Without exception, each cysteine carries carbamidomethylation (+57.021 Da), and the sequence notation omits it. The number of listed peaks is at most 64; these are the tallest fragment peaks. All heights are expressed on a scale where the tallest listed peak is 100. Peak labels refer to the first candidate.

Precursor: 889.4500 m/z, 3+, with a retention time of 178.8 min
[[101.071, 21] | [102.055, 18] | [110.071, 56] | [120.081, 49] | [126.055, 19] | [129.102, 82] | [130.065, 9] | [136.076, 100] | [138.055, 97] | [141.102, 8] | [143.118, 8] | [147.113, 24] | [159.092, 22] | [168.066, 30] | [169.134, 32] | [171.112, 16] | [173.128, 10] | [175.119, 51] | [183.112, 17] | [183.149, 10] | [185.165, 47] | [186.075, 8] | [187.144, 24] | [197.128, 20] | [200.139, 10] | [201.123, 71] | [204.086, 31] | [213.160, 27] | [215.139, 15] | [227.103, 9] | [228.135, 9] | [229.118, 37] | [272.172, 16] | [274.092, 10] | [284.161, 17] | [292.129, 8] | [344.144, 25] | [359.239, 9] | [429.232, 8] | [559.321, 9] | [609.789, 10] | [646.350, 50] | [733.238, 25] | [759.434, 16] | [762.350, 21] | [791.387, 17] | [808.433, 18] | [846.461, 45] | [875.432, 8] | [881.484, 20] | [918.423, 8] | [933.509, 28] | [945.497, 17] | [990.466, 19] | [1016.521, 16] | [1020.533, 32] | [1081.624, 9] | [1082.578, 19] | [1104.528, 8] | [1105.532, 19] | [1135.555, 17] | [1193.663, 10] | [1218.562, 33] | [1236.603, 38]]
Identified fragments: 175.12 -> y1+, 359.24 -> y3+, 559.32 -> y5+, 646.35 -> y6+, 759.43 -> y7+, 846.46 -> y8+, 1020.53 -> y10+, 1135.56 -> y11+, 1236.60 -> y12+, 229.12 -> b2+, 344.14 -> b3+, 1104.53 -> b9+, 1218.56 -> b10+, 609.79 -> b10++, 201.12 -> a2+, 429.23 -> internal IVTD, 101.07 -> Q immonium, 102.06 -> E immonium, 120.08 -> F immonium
Leading candidate: IDDIFERSQNIVTDSSSLSAEAIR [confident, 99%]
Taxon: Homo sapiens | Measured neutral mass: 2665.328 Da

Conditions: In terms of species, the sample is from Homo sapiens. Conditions of this sample: material: fibroblast cells; treatment: interleukin 1-beta; extract: nuclear protein fraction; method: data-dependent LC-MS/MS, Q Exactive, label-free. Proteins were subjected to digestion with trypsin. Fragmentation was carried out by HCD.